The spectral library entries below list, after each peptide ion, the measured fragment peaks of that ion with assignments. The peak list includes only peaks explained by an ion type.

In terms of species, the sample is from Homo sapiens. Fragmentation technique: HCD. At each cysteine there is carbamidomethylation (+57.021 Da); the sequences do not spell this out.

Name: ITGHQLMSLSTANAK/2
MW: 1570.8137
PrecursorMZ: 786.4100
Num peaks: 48
110.0719 28 imm H
129.1027 25 y1-H2O
130.0867 11 y1-NH3
147.1131 26 y1
167.0932 21 int GH-CO
187.1443 5 a2
195.0877 29 int GH
218.1501 29 y2
266.1249 13 int HQ
296.1370 14 int TGH
315.1660 26 y3-NH3
323.1467 26 int GHQ
332.1932 38 y3
381.2241 51 a4
403.2310 24 y4
409.2202 55 b4
424.1975 16 int TGHQ
436.2314 7 int GHQL
504.2768 28 y5
509.2859 7 a5
519.2664 6 b5-H2O
537.2791 95 b5
591.3098 37 y6
622.3672 6 a6
632.3568 5 b6-H2O
650.3651 49 b6
650.8389 54 y12(2+)
670.8392 11 y13-NH3(2+)
679.3483 47 y13(2+)
704.3914 26 y7
713.3624 12 b14(2+)
729.8730 47 y14(2+)
730.3733 48 y14(2+) M+1
777.4127 21 parent-H2O(2+)
777.9069 70 parent-NH3(2+)
781.4040 40 b7
791.4270 77 y8
850.4282 16 b8-H2O
868.4404 16 b8
905.4441 5 y9-NH3
922.4673 100 y9
963.5049 12 b9-H2O
981.5261 15 b9
1035.5509 93 y10
1145.5989 5 y11-H2O
1146.5867 27 y11-NH3
1163.6105 71 y11
1222.6342 7 b12-H2O
How sure: secure